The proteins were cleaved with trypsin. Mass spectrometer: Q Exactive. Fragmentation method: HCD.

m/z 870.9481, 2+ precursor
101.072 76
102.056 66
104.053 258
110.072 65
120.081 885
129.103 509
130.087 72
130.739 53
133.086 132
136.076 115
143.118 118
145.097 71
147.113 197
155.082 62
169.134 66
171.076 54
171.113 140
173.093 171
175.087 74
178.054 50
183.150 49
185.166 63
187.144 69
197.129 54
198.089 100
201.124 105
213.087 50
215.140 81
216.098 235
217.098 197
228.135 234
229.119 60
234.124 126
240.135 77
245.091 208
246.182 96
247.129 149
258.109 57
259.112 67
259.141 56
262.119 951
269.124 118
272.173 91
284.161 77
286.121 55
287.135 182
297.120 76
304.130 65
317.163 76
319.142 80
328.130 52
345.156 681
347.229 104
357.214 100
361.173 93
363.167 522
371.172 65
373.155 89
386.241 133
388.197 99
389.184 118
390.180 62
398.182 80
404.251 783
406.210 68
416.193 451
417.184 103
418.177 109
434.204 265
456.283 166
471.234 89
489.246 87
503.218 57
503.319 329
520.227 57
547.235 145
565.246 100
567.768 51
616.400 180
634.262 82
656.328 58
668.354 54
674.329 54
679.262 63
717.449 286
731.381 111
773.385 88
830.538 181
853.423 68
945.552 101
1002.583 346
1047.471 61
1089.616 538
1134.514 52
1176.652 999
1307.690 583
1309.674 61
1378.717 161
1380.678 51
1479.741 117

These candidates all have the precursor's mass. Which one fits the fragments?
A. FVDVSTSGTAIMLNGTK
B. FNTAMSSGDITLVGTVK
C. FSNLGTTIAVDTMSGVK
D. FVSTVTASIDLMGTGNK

The answer is B. Number of matched b and y ions: 1 for A, 17 for B, 2 for C and 1 for D.

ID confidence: 0.99
Peak annotations: 104.053 = imm M; 120.081 = imm F; 129.103 = y1-H2O; 130.087 = y1-NH3; 145.097 = int(TA-CO); 147.113 = y1; 155.082 = int(TA-H2O); 173.093 = int(TA); 187.144 = int(IT-CO); 197.129 = int(IT-H2O); 198.089 = int(NT-H2O); 201.124 = int(TV); 215.140 = int(IT); 216.098 = int(NT); 229.119 = int(DI); 234.124 = a2; 245.091 = b2-NH3; 246.182 = y2; 262.119 = b2; 269.124 = int(NTA-H2O); 286.121 = int(TAM-H2O); 287.135 = int(NTA); 304.130 = int(TAM); 345.156 = b3-H2O; 347.229 = y3; 357.214 = int(VGTV); 363.167 = b3; 386.241 = y4-H2O; 404.251 = y4; 406.210 = a4; 416.193 = b4-H2O; 418.177 = int(NTAM); 434.204 = b4; 503.319 = y5; 547.235 = b5-H2O; 565.246 = b5; 616.400 = y6; 634.262 = b6-H2O; 717.449 = y7; 731.381 = y15-H2O^2; 830.538 = y8; 1002.583 = y10; 1089.616 = y11; 1176.652 = y12; 1307.690 = y13; 1378.717 = y14